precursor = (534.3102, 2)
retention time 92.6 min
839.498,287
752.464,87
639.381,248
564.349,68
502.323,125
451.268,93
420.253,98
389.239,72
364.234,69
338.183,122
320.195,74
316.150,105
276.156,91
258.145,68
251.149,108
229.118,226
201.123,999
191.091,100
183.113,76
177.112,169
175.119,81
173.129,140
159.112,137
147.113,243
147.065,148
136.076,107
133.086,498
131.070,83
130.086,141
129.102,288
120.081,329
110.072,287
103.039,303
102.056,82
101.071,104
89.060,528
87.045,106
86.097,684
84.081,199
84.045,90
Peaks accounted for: {"84.05": "imm E-H2O", "84.08": "imm K-NH3", "86.10": "imm L/I", "102.06": "imm E", "110.07": "imm H", "129.10": "y1-H2O", "130.09": "y1-NH3", "147.11": "y1", "201.12": "a2", "229.12": "b2", "251.15": "int IH", "258.15": "y2-H2O", "276.16": "y2", "316.15": "b3", "320.20": "y5 2+", "338.18": "int SIH", "364.23": "int IHL", "389.24": "y3", "420.25": "y7 2+", "451.27": "int LSIH", "502.32": "y4", "639.38": "y5", "752.46": "y6", "839.50": "y7"}
Likeliest peptide: DLSIHLLEK, 0.99
Modified residues: none
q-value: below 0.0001

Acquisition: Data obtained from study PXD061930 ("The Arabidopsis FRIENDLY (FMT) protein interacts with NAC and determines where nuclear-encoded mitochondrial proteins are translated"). Sample species: Arabidopsis thaliana. The sample: material: seedlings; time: 8 days growth, 6 h biotin labelling; medium: liquid medium; extract: streptavidin-purified biotinylated proteins, on-bead trypsin digest. Digestion of the proteins employed trypsin. Data acquired on Q Exactive Plus.